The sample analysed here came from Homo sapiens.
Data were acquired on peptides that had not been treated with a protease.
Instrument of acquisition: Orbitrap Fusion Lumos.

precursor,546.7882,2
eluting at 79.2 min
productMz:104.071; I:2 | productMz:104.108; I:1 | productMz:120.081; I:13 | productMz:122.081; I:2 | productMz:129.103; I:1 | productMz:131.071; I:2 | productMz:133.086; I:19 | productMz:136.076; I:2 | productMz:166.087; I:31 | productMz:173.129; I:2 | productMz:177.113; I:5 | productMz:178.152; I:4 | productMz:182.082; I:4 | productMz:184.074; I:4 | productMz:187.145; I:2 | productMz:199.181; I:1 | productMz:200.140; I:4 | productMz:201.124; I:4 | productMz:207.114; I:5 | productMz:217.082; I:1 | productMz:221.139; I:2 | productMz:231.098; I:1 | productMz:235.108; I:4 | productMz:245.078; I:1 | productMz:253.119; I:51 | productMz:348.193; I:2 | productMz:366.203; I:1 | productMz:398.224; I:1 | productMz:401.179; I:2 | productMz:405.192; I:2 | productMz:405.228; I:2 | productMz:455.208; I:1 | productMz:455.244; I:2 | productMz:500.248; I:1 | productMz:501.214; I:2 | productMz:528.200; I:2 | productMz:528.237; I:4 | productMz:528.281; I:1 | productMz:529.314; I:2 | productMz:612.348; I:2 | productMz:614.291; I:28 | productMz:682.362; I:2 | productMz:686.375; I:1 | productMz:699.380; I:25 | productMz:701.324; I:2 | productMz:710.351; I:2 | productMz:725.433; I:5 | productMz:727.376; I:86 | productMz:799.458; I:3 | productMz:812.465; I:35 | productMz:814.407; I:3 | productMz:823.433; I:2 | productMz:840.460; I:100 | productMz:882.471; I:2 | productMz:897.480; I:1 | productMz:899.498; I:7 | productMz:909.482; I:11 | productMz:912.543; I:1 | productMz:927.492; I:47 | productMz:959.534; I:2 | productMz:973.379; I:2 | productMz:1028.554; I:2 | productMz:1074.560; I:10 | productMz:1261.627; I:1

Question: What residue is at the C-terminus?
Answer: Phenylalanine [F].

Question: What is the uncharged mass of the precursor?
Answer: 1091.562 Da, calculated as (m/z − 1.00728) × 2.

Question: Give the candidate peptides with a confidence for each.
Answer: DERVNLLSF
Assignment confidence: 0.99
Could also be: none

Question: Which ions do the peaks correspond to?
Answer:
F immonium	120.081
y1	166.087
internal LS-28	173.129
internal LS	201.124
a2	217.082
y2-18	235.108
b2	245.078
y2	253.119
y3-18	348.193
y3	366.203
b3	401.179
b8-18^2+	455.244
b4	500.248
b5	614.291
a6	699.380
b6-17	710.351
b6	727.376
a7	812.465
b7-17	823.433
b7	840.460
a8	899.498
b8-18	909.482
b8	927.492
y8-18	959.534

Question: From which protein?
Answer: Alpha-aminoadipic semialdehyde dehydrogenase (ALDH7A1, P49419), residues 264 to 272.